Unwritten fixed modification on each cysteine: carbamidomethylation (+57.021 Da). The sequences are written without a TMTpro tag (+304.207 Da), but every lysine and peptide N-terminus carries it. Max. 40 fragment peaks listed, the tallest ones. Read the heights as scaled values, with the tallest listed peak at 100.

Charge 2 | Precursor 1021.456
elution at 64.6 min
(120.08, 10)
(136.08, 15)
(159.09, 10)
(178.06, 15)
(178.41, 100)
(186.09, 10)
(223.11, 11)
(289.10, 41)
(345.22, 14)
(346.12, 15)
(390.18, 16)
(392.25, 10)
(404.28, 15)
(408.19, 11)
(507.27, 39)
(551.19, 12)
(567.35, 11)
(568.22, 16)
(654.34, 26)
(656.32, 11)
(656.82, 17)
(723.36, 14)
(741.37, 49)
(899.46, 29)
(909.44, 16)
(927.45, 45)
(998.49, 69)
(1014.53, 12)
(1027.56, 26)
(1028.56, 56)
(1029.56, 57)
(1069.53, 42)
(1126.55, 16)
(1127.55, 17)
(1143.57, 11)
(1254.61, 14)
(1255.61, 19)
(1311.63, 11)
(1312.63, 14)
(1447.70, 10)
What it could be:
- SDFSWAAGQGYCQGGF | 99%
Formula: C85[13C]7H125N21[15N]2O28S; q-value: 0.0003; Source protein: Integrin alpha-5 (ITGA5, P08648); Protein's organism: Homo sapiens; Observed mass: 2040.897 Da; Cleavage: one end was not made by the enzyme
Annotation: b6 (998.49), b4 (741.37), b5 (927.45), b7 (1069.53), int(CQ) (289.10), b2 (507.27), a5 (899.46), b3 (654.34), b9 13C (1255.61), b8 13C (1127.55), y4-H2O (390.18), y5 (568.22), b5-H2O (909.44), b8 (1126.55), int(CQG) (346.12), Y immonium (136.08), b4-H2O (723.36), b10 13C (1312.63), b9 (1254.61), y5-NH3 (551.19), b10 (1311.63), y2 (223.11), y4 (408.19), b1 (392.25), int(GQ) (186.09), W immonium (159.09), F immonium (120.08)

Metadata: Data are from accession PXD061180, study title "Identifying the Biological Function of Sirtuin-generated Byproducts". Biological source: Homo sapiens. The sample: strain: HCT116; material: cell lysate; extract: soluble fraction after 48-58 °C heat gradient; multiplexed treatments: water control, O-acetyl-ADP-ribose, ADP-ribose, nicotinamide, NAD, AMP (1 mM each). Enzymatic digestion was performed using trypsin. Instrument: Orbitrap Fusion Lumos; fragmentation: HCD.